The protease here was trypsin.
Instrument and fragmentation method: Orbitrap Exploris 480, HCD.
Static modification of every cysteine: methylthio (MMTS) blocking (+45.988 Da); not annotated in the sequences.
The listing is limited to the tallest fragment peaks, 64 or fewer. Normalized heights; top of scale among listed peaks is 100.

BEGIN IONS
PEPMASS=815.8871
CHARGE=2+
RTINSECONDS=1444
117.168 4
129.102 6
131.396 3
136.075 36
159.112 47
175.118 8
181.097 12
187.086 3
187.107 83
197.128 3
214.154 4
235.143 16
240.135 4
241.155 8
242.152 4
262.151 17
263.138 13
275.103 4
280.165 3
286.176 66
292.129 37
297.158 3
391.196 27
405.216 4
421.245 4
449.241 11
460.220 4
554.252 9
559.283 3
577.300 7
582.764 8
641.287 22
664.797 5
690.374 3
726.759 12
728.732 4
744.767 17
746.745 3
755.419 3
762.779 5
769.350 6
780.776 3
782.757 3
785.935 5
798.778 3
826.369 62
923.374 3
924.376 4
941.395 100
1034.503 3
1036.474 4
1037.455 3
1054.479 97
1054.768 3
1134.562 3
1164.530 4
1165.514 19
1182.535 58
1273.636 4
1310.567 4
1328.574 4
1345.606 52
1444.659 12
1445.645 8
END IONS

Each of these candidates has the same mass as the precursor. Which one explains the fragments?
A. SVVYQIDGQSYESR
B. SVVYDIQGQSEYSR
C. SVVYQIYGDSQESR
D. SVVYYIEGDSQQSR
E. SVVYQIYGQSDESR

A.

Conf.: 0.99
Fragment matches: y8 at 941.395, y9 at 1054.479, b2 at 187.107, b3 at 286.176, y7 at 826.369, y10 at 1182.535, y11 at 1345.606, a2 at 159.112, YQ internal at 292.129, immonium Y at 136.075, y3 at 391.196, y5 at 641.287, y10-NH3 at 1165.514, y2 at 262.151, VY-CO internal at 235.143, VY internal at 263.138, y12 at 1444.659, b4 at 449.241, y4 at 554.252, y10-H2O²⁺ at 582.764, y1 at 175.118, b5 at 577.300, y6 at 769.350, y11-NH3²⁺ at 664.797, YQI internal at 405.216, QI internal at 242.152, y9-H2O at 1036.474, y8-NH3 at 924.376, y11-NH3 at 1328.574, a4 at 421.245, QI-CO internal at 214.154, y10-H2O at 1164.530, b5-H2O at 559.283, y9-NH3 at 1037.455, b6 at 690.374, y8-H2O at 923.374